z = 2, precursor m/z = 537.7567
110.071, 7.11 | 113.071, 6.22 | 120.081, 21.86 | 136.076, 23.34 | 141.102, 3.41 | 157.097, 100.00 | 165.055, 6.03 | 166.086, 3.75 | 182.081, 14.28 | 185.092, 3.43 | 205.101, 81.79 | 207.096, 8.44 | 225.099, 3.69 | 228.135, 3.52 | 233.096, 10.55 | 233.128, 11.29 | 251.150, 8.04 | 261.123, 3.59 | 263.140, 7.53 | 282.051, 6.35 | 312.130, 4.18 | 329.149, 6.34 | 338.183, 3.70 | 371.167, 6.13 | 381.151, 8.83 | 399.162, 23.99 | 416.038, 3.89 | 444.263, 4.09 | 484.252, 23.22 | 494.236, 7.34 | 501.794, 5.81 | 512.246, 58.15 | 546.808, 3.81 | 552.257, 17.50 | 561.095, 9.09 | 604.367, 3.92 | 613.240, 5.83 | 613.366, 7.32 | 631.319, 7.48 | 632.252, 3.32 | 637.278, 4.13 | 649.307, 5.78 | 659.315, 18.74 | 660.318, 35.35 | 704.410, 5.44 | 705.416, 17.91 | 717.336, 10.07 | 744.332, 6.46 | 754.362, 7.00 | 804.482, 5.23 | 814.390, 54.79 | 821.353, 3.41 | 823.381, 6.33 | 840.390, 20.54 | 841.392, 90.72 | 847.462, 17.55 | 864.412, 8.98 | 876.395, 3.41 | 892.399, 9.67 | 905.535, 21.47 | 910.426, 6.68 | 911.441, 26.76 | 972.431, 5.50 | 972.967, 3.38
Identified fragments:
| m/z | ion |
|---|---|
| 166.086 | y1 |
| 263.140 | y2 |
| 660.318 | y5 |
| 717.336 | y6 |
| 814.390 | y7 |
| 911.441 | y8 |
| 261.123 | b2 |
| 512.246 | b5 |
| 494.236 | b5-H2O |
| 233.128 | a2 |
| 484.252 | a5 |
| 552.257 | PGPYH internal |
| 649.307 | PPGPYH internal |
| 110.071 | imm. H |
| 120.081 | imm. F |
| 136.076 | imm. Y |
Peptide call: YPPGPYHPF
Match confidence: firm
Also possible: none
Calculated mass: 1073.4971 Da; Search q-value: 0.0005; Organism: Homo sapiens; Neutral mass: 1073.499 Da

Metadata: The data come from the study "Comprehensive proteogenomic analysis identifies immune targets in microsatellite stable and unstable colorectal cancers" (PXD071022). The sample analysed here came from Homo sapiens. Recorded for this sample: material: primary tumor tissue (colon); clinical group: mucinous adenocarcinoma; extract: HLA class I peptides (W6/32 immunoprecipitation). Digestion protocol: none (no protease). Analysis was carried out on Orbitrap Ascend.